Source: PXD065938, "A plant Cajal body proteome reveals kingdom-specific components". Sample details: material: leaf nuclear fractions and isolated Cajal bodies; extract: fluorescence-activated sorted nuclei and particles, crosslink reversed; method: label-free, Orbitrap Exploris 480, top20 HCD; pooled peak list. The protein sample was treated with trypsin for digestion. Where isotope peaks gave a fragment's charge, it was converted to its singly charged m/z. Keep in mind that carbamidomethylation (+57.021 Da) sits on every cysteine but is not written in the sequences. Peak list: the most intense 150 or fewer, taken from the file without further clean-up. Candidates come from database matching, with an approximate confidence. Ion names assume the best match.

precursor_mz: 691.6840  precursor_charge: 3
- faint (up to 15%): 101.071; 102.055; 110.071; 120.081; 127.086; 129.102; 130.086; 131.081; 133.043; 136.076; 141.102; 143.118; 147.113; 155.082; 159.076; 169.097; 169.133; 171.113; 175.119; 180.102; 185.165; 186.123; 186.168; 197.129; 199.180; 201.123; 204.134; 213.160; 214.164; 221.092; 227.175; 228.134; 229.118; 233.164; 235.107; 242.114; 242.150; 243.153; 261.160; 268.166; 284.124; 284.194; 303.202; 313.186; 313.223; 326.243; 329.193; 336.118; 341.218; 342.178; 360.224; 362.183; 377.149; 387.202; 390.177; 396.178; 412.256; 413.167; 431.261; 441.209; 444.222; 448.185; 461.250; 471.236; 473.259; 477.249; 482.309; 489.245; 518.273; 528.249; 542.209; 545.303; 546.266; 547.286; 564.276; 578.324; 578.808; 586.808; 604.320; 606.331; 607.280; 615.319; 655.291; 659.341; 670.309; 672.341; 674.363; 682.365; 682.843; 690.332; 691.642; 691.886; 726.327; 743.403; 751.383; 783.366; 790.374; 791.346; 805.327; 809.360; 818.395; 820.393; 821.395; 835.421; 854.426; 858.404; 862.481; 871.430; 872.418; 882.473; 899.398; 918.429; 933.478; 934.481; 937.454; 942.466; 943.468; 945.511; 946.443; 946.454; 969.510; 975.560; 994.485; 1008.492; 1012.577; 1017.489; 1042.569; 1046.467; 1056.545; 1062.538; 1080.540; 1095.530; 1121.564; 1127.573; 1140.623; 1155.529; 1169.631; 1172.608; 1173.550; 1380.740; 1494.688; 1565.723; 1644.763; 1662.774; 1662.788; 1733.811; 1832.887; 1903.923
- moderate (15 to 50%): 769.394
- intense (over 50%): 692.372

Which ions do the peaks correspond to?
y8 769.39
a2 185.17
b2 213.16
b9 1017.49
y7 672.34
y1 175.12
y11 1056.55
y3 329.19
b8 946.45
y9 882.47
imm Q 101.07
y10 969.51
y6 615.32
y8-H2O 751.38
b11-H2O 1173.55
internal-PGSAQ 441.21
internal-TM[Oxidation]QA 448.19
b7 818.40
b2 M+1 214.16
imm E 102.06
internal-LPG 268.17
internal-TM[Oxidation]Q 377.15
internal-PGS 242.11
a2 M+1 186.17
y12 1127.57

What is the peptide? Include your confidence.
VLEDITM[Oxidation]QASSLPGSAQPGR (prob. 99%)